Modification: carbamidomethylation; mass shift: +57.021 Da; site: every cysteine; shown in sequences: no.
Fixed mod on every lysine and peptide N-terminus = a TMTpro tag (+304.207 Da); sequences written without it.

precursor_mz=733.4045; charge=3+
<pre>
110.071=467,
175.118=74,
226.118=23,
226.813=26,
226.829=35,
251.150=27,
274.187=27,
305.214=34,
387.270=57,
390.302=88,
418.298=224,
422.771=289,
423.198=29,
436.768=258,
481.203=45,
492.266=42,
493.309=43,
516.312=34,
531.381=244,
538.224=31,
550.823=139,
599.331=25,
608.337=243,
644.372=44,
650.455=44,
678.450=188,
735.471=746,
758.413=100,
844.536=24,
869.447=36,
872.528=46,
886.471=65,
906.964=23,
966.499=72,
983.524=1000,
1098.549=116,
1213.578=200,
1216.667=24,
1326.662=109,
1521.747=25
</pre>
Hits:
1) ILFGHLDDPQNQELVR, probability 90%
Modifications: only the fixed ones
Elemental formula: C92[13C]7H157N25[15N]2O29
Precursor error: +4.6 ppm
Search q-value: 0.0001
Protein match: Aconitate hydratase A (leuC, Q6MJJ3)
Protein positions: 40-55
Species: Bdellovibrio bacteriovorus
Observed mass: 2197.192 Da
Order taken from the database: none
Fragment matches: 175.118 -> y1+ | 274.187 -> y2+ | 387.270 -> y3+ | 516.312 -> y4+ | 644.372 -> y5+ | 758.413 -> y6+ | 886.471 -> y7+ | 983.524 -> y8+ | 492.266 -> y8++ | 1098.549 -> y9+ | 1213.578 -> y10+ | 1326.662 -> y11+ | 418.298 -> b1+ | 531.381 -> b2+ | 678.450 -> b3+ | 735.471 -> b4+ | 872.528 -> b5+ | 436.768 -> b5++ | 493.309 -> b6++ | 550.823 -> b7++ | 608.337 -> b8++ | 869.447 -> y7-NH3+ | 966.499 -> y8-NH3+ | 599.331 -> b8-H2O++ | 390.302 -> a1+ | 650.455 -> a3+ | 844.536 -> a5+ | 226.118 -> PQ internal | 251.150 -> HL internal | 423.198 -> GHLD internal | 481.203 -> HLDD internal | 110.071 -> Imm-H | 305.214 -> cleaved tag

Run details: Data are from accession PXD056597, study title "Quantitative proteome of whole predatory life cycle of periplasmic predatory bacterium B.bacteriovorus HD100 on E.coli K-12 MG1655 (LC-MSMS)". The sample analysed here came from Bdellovibrio bacteriovorus HD100. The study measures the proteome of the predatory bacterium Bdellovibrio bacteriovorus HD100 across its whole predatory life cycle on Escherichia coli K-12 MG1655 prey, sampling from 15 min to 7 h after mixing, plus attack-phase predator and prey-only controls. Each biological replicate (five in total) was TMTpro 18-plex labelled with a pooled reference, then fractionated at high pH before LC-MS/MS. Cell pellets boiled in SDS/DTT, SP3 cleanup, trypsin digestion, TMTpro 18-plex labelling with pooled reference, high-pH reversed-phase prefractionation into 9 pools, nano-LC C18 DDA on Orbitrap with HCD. Experimental condition: strain: HD100 and K-12 MG1655; material: cell pellet; genotype: wild type; medium: Ca/HEPES buffer. Proteolysis: trypsin. The experiment used Orbitrap Fusion Lumos as its mass spectrometer.